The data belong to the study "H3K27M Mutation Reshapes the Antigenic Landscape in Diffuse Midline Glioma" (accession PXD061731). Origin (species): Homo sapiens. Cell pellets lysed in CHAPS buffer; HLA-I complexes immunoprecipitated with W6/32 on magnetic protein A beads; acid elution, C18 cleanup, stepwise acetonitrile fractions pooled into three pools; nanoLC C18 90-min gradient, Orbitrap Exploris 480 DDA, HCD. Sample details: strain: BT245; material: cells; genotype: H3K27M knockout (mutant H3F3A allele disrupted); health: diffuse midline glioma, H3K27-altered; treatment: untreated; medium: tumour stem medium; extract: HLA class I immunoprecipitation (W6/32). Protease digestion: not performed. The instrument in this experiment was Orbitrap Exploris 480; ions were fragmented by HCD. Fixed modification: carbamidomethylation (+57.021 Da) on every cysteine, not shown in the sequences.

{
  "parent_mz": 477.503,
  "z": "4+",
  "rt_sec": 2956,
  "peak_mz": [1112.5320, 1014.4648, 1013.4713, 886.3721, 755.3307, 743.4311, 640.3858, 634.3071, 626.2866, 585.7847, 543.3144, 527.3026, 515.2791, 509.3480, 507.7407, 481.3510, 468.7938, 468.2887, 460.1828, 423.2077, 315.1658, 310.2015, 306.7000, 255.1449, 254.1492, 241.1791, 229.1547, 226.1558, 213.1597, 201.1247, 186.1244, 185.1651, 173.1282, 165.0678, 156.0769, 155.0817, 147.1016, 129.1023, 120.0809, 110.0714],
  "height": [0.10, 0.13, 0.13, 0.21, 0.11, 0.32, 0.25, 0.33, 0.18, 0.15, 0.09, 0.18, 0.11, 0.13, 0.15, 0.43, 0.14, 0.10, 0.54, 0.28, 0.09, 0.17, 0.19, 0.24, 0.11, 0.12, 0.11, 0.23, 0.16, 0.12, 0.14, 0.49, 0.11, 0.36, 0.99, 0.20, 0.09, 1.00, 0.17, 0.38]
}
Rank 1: MPKIGIPGVKMEGGGAEVH 99%
Modifications: none
Monoisotopic mass: 1905.9805 Da
Cleavages seen: 9 of 18
Observed mass: 1905.983 Da
Stretches of unproven order: M1-G5, G8-V9, G13-E17
Peak annotations:
110.0714 → H immonium
156.0769 → y1
254.1492 → internal PGV
255.1449 → y2
423.2077 → y13+++
507.7407 → y10++
509.3480 → internal PKIGI
527.3026 → b5
585.7847 → y12++
626.2866 → y7
634.3071 → y13++
640.3858 → b6
755.3307 → y8
886.3721 → y9
1014.4648 → y10